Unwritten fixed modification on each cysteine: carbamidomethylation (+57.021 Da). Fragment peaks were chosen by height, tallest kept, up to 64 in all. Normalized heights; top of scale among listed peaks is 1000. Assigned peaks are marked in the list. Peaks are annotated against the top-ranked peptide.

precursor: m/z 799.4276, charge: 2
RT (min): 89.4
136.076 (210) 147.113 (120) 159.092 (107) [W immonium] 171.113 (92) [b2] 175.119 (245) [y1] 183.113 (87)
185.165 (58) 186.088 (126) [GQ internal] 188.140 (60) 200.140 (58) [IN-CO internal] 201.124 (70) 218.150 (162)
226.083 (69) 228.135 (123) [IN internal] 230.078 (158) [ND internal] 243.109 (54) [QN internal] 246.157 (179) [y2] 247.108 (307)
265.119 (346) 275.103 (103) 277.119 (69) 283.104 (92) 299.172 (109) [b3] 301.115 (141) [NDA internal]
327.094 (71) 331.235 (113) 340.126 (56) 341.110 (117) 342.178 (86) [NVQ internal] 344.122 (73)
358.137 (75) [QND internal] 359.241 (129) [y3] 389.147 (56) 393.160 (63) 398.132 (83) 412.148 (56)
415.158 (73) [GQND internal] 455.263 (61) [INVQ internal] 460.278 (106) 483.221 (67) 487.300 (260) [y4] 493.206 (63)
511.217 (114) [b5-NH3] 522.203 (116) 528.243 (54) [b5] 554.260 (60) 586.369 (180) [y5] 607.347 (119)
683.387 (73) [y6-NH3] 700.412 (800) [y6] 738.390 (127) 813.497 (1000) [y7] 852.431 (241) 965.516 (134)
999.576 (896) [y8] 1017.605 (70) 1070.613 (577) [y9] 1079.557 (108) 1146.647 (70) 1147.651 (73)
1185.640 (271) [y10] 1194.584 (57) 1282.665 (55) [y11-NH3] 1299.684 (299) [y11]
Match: LGQNDAWINVQIAR (very high)
Mods: none | Theoretical neutral mass: 1596.8372 Da | Precursor error: +2.1 ppm | Backbone bonds with an ion: 12 of 13

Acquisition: The origin of the sample is Fusobacterium nucleatum subsp. nucleatum ATCC 23726. Conditions of this sample: strain: ATCC 23726; material: cells; genome: NZ_CP028109.1. Enzymatic digestion was performed using trypsin. Fragmentation by HCD; spectra measured on Orbitrap Fusion.